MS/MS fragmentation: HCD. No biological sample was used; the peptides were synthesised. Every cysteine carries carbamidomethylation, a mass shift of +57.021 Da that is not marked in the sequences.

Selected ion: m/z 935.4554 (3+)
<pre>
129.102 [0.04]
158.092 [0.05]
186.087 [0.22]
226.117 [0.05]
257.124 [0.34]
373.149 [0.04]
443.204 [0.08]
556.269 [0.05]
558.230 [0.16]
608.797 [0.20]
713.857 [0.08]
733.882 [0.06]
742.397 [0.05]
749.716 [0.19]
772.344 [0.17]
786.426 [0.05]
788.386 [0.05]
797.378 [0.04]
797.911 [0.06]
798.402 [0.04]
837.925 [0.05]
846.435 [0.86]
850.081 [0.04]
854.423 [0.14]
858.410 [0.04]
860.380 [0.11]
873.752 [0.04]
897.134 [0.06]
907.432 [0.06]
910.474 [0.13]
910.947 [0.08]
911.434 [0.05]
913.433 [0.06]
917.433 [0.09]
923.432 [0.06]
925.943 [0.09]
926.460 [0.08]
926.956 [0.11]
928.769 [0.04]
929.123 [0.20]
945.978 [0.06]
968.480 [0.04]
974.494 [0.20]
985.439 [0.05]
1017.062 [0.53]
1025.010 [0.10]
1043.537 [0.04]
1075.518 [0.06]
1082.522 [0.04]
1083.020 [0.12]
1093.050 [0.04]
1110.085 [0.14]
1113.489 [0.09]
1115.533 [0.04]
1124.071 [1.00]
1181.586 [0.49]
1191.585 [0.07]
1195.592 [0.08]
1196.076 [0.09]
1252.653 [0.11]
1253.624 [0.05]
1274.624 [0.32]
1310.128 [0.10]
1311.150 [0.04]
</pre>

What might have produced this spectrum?
  NAAWDPTTGAQPPAPIPSMDAQAGQRR (99%)

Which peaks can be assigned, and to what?
y7+ 786.426; y11++ 608.797; y13++ 713.857; y15++ 797.911; y16++ 846.435; y17++ 910.474; y18++ 945.978; y19++ 974.494; y20++ 1025.010; y22++ 1124.071; y23++ 1181.586; y24++ 1274.624; y24+++ 850.081; y25++ 1310.128; b2+ 186.087; b3+ 257.124; b4+ 443.204; b5+ 558.230; b10+ 985.439; b11+ 1113.489; y16-NH3++ 837.925; a2+ 158.092; internal QP 226.117; internal AWD 373.149; internal PTTGAQ 556.269